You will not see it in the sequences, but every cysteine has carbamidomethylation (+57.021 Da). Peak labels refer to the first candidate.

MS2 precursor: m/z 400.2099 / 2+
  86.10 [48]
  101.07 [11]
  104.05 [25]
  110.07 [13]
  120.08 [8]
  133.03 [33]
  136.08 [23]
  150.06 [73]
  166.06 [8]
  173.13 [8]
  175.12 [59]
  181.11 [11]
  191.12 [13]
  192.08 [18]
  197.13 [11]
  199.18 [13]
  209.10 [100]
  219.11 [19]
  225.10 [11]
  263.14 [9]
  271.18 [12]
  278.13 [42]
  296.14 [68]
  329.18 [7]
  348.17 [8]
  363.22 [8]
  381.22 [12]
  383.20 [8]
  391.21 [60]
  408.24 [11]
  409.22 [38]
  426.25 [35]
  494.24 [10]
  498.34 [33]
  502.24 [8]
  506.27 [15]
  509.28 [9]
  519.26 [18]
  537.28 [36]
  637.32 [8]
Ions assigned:
immonium L/I 86.10
immonium Q 101.07
immonium M 104.05
immonium H 110.07
y1 150.06
a2 181.11
b2 209.10
int. HS 225.10
y2 263.14
b3-H2O 278.13
b3 296.14
int. SIQ 329.18
a4 381.22
prec-H2O(2+) 391.21
b4 409.22
a5 509.28
b5-H2O 519.26
b5 537.28
Ranked matches:
* AHSIQIM (firm)
Modified residues: none
Molecular formula: C34H58N10O10S
Monoisotopic mass: 798.4058 Da
Specificity: one end was not made by the enzyme

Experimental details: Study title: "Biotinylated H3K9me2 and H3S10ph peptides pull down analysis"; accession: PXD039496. The analysed material came from Mus musculus. Sample details: strain: EGFP-SSC cell line; material: spermatogonial stem cell lysate; treatment: H3S10ph peptide bait; time: 48 h differentiation co-culture; extract: biotin-streptavidin peptide pull-down, on-bead digest. Cleavage enzyme: trypsin. Acquired on Orbitrap Fusion Lumos. Multiply charged fragments may be listed at their singly charged m/z, since the data were charge-deconvoluted.